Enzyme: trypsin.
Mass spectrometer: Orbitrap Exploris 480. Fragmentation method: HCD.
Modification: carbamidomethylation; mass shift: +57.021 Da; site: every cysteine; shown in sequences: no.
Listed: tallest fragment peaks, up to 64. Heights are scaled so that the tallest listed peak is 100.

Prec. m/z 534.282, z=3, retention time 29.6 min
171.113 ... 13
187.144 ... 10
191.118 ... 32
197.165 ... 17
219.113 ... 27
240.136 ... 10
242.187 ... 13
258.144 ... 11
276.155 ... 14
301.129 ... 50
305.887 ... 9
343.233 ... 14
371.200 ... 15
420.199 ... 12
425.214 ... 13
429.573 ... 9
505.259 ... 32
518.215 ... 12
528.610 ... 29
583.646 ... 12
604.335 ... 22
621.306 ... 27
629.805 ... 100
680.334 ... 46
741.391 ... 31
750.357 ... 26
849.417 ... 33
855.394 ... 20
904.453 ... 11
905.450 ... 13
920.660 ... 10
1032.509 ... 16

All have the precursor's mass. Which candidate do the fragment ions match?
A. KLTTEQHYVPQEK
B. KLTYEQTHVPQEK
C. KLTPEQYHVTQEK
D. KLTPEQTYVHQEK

Answer: C (KLTPEQYHVTQEK).

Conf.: 0.99
Peak identities: 242.187: b2 | 258.144: y2-H2O | 276.155: y2 | 301.129: internal YH | 343.233: b3 | 371.200: y6++ | 505.259: y4 | 528.610: precursor-NH3+++ | 604.335: y5 | 629.805: y10++ | 680.334: y11++ | 741.391: y6 | 904.453: y7 | 905.450: y7 M+1 | 1032.509: y8